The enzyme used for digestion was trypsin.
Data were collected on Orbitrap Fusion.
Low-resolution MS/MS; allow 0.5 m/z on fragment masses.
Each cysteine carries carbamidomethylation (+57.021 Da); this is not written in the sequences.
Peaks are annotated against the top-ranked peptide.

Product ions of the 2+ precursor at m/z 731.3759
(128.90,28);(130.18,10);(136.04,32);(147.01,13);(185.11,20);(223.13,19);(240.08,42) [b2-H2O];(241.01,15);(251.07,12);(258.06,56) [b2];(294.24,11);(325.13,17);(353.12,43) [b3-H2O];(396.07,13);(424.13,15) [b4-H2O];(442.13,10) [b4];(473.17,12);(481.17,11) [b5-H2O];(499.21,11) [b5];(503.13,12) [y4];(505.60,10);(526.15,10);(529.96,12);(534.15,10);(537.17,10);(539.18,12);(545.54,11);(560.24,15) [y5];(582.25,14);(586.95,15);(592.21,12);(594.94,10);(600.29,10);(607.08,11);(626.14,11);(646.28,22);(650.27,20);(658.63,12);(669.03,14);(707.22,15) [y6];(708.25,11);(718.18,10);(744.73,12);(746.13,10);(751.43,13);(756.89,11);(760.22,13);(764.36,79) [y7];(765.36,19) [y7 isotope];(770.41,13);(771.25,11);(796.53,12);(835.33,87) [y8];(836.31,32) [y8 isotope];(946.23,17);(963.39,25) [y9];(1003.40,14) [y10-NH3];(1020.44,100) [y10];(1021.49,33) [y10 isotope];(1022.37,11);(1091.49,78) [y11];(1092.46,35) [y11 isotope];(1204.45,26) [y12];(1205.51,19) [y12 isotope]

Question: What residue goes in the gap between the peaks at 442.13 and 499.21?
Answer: The separation is 57.08, consistent with glycine (G) at residue mass 57.02.

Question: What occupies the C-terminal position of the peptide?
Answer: Arginine, symbol R.

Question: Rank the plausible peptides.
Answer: EQLAGQAGFGQLSR (prob. 0.99)

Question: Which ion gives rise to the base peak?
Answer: Assignment for m/z 1020.44: y10, i.e. the last 10 residues (GQAGFGQLSR), charge 1+.

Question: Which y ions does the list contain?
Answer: y4, y5, y6, y7, y8, y9, y10, y11 and y12.

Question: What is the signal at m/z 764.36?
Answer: The ion y7 gives the peak at m/z 764.36; it corresponds to the last 7 residues (GFGQLSR), charge 1+.

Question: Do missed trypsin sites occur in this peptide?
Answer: Zero.